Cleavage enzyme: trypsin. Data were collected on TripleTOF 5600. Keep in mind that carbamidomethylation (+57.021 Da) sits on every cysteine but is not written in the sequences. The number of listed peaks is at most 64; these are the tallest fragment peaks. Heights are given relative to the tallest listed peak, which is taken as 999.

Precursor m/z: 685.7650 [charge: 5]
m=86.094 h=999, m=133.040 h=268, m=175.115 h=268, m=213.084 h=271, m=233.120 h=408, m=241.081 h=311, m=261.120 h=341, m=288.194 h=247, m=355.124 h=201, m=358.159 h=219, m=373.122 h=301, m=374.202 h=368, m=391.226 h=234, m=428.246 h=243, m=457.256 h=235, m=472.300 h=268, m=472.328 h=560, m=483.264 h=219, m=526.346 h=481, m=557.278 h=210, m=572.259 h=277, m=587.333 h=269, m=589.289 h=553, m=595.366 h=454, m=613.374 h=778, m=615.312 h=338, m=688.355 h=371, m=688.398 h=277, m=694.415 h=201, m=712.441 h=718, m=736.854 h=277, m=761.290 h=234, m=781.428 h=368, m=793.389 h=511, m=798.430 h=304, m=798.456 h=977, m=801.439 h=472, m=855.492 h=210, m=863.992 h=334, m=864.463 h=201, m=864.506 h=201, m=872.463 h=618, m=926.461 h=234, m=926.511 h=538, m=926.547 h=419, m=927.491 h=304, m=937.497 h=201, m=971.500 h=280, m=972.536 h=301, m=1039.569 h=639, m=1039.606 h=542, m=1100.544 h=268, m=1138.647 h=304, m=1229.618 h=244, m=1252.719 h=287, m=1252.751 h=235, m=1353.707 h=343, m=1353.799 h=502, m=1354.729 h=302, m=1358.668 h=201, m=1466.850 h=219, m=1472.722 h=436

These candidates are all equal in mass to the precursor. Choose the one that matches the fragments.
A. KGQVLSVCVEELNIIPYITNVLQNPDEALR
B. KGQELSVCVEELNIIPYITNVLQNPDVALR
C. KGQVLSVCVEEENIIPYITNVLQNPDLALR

The answer is KGQVLSVCVEEENIIPYITNVLQNPDLALR, option C. Matched b and y ions per candidate: 5 for A, 0 for B and 17 for C.

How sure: 99%
Explained peaks: 86.094 L/I immonium, 798.456 y7, 613.374 b6, 712.441 b7, 872.463 b8, 472.328 y4, 1039.606 y9, 926.511 y8, 793.389 b14++, 526.346 b5, 595.366 b6-H2O, 1472.722 b13, 781.428 y7-NH3, 615.312 b11++, 863.992 y15++, 1138.647 y10, 1252.719 y11, 971.500 b17-NH3++, 736.854 b13++, 1229.618 b11, 1466.850 y13, 1358.668 b12, 694.415 b7-H2O